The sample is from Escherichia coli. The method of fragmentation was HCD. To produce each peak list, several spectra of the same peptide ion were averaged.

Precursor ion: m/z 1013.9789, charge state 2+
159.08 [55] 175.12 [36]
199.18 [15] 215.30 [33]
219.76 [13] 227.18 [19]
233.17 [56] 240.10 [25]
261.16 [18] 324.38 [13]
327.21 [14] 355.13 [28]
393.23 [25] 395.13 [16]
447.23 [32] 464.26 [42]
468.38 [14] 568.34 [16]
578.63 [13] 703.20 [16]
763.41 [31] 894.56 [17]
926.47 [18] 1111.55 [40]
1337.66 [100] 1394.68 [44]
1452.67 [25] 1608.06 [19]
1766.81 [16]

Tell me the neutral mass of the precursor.
First m/z − 1.00728, then × 2: 2025.943 Da.

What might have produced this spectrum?
  FIE[Carbamidomethyl]QDPEGQYGLEAAFR - 90%
  [Carbamidomethyl]-FIEQDPEGQYGLEAAFR - 5%

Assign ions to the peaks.
mz,ion
175.12,y1
233.17,a2
261.16,b2
393.23,y3
447.23,b3
464.26,y4
763.41,y7
926.47,y8
1111.55,y10
1337.66,y12
1452.67,y13
1766.81,y15

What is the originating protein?
DNA-directed RNA polymerase subunit beta (rpoB, P0A8V2), residues 38 to 54.